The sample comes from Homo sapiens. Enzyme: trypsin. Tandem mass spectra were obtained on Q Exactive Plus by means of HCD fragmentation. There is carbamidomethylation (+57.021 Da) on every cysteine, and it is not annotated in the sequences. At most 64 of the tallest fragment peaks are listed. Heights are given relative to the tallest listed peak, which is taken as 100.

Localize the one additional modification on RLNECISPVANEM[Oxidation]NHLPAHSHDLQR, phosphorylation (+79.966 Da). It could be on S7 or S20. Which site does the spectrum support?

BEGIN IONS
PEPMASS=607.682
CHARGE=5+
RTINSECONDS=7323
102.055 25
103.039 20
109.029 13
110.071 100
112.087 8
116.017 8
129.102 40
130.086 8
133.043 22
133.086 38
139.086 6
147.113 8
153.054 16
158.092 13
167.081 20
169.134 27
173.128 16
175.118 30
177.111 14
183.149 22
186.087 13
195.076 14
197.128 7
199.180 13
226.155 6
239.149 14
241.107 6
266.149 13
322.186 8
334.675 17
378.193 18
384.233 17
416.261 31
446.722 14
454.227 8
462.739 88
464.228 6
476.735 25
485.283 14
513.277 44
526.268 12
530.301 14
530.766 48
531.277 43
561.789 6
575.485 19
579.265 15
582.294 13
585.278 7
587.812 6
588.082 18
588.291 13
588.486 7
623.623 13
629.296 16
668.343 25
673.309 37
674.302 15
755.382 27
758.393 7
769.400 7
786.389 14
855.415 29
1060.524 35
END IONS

Fits S7, not S20: y(9)++ at 530.766, y(6) at 755.382 and y(9) at 1060.524. S7 bears the modification, and the peptide is RLNECIS[Phospho]PVANEM[Oxidation]NHLPAHSHDLQR.

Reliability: very strong
Peak identities: {"110.071": "immonium H", "530.766": "y(9)++", "513.277": "b(4)", "673.309": "b(5)", "1060.524": "y(9)", "416.261": "y(3)", "175.118": "y(1)", "855.415": "b(7)-H3PO4", "169.134": "internal-PV-CO", "755.382": "y(6)", "476.735": "b(8)-H3PO4++", "102.055": "immonium E", "668.343": "y(5)", "133.043": "immonium C(cam)", "378.193": "y(6)++", "588.082": "precursor-H3PO4^5", "334.675": "y(5)++", "384.233": "b(3)", "629.296": "y(16)+++", "485.283": "a(4)", "446.722": "y(7)++", "786.389": "b(6)", "158.092": "y(1)-NH3", "186.087": "internal-AN", "266.149": "y(4)++", "526.268": "b(9)-H3PO4++", "112.087": "immonium R-NH3", "758.393": "a(6)", "197.128": "internal-PV", "561.789": "b(10)-H3PO4++"}